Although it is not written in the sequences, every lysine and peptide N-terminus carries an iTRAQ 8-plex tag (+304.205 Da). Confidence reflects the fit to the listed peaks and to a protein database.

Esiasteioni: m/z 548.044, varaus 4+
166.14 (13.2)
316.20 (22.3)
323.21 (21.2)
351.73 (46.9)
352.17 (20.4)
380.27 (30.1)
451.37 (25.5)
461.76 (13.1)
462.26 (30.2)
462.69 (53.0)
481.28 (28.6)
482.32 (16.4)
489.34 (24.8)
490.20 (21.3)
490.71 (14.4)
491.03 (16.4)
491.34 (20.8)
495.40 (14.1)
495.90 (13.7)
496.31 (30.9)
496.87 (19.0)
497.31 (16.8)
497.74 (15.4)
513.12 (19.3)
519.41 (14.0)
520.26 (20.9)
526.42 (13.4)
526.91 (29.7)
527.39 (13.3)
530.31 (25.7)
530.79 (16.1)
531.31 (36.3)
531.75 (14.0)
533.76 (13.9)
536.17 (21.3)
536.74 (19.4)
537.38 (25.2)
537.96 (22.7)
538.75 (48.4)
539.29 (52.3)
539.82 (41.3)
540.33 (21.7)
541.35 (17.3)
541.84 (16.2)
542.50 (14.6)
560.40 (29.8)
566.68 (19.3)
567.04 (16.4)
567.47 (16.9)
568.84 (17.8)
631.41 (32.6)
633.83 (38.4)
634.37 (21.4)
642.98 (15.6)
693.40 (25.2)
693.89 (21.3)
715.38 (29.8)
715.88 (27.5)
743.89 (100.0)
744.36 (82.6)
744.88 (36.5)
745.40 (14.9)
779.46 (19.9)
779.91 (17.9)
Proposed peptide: ALAAAGYDVEKN[Deamidated]NSR as its M+1 isotope, probability 0.55; alternatively ALAAAGYDVEKNN[Deamidated]SR as its M+1 isotope, probability 0.25
Precursor neutral mass: 2188.147 Da (M+1 peak)
Peak identities, taking the likeliest candidate:
- y9 2+, 715.38
- y10 2+, 743.89
- y10 3+, 496.31
- y11 2+, 779.46
- b2, 489.34
- b3, 560.40
- b4, 631.41
- b7 2+, 461.76
- b8 2+, 519.41
- b9 2+, 568.84
- y8 2+ or b10 2+, 633.83

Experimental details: Source organism: Rattus norvegicus. Sample conditions: strain: Sprague Dawley; material: primary neonatal cardiomyocytes; treatment: anti-Flag immunoprecipitation; medium: DMEM/F12 with 10% fetal bovine serum; mixed conditions: 3 Flag-MEF2A transfected and 3 non-transfected control IPs. Protease used: trypsin. Spectra were recorded on Orbitrap Fusion using CID fragmentation. Low-resolution MS/MS; allow 0.5 m/z on fragment masses.